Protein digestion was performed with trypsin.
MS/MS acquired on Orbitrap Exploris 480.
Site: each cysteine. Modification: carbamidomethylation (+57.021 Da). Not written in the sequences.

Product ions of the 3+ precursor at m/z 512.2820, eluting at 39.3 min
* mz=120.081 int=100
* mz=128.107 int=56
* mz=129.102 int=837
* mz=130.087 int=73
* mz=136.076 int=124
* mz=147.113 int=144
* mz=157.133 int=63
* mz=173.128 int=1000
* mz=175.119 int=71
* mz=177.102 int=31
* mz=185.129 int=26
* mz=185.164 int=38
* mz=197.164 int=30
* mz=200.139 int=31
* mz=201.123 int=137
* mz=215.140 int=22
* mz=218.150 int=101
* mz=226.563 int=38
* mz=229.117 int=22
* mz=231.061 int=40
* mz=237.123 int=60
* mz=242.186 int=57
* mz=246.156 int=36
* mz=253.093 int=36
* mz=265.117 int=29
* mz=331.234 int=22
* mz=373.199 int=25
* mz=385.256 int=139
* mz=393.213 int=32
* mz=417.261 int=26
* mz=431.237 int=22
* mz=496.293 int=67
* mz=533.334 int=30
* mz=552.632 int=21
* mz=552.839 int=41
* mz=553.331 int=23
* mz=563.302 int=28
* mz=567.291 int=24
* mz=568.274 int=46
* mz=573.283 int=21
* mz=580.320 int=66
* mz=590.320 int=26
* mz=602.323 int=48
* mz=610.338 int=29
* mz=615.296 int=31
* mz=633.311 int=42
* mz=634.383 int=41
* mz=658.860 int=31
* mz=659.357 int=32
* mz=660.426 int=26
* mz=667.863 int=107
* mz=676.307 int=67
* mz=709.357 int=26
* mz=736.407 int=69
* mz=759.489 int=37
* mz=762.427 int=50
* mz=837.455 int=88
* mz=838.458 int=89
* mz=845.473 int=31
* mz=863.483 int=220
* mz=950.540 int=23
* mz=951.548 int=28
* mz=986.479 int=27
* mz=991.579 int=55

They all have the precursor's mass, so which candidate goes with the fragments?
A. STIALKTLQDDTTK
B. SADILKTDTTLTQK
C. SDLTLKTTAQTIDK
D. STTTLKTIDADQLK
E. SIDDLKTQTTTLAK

E = SIDDLKTQTTTLAK. b and y ions with a match: 1 for A, 2 for B, 2 for C, 1 for D and 13 for E.

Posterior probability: 99%
Labelled peaks: {"y1": 147.11, "y2": 218.15, "y3": 331.23, "y5": 533.33, "y6": 634.38, "y7": 762.43, "y8": 863.48, "y9": 991.58, "y9^2": 496.29, "y10^2": 552.84, "y12^2": 667.86, "b2": 201.12, "b12^2": 659.36, "y1-H2O": 129.10, "y1-NH3": 130.09, "y2-H2O": 200.14, "y8-H2O": 845.47, "y12-H2O^2": 658.86, "a2": 173.13, "int. LA-CO": 157.13, "int. LA": 185.13, "int. TL": 215.14, "int. ID": 229.12, "int. DD": 231.06, "int. LK": 242.19}